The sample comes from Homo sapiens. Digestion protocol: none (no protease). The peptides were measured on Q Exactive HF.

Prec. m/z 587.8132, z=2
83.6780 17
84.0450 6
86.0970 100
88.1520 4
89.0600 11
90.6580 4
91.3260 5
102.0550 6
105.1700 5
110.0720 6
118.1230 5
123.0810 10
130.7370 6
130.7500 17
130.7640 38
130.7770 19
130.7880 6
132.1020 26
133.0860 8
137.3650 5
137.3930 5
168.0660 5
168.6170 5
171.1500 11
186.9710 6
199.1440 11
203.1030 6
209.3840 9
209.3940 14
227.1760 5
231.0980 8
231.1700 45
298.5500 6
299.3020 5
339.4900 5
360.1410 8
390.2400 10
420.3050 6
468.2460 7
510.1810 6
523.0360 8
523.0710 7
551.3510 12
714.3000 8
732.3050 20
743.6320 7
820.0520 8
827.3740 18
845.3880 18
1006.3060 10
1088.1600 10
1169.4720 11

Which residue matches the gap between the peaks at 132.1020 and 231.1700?
Between the peaks lies a gap of 99.0680, matching valine (V), for which the residue mass is 99.0684.

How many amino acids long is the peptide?
The peptide has 11 residues.

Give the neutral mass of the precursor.
Take the m/z, subtract 1.00728, multiply what remains by 2, and you get 1173.612 Da.

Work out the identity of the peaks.
84.0450: Imm-E-H2O
86.0970: Imm-L/I
102.0550: Imm-E
132.1020: y1
171.1500: internal-VV-CO
199.1440: internal-VV
203.1030: a2
231.0980: b2
231.1700: y2
360.1410: b3
714.3000: b7-H2O
732.3050: b7
827.3740: b8-H2O
845.3880: b8

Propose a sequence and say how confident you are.
TEESVEGIVVL (confident)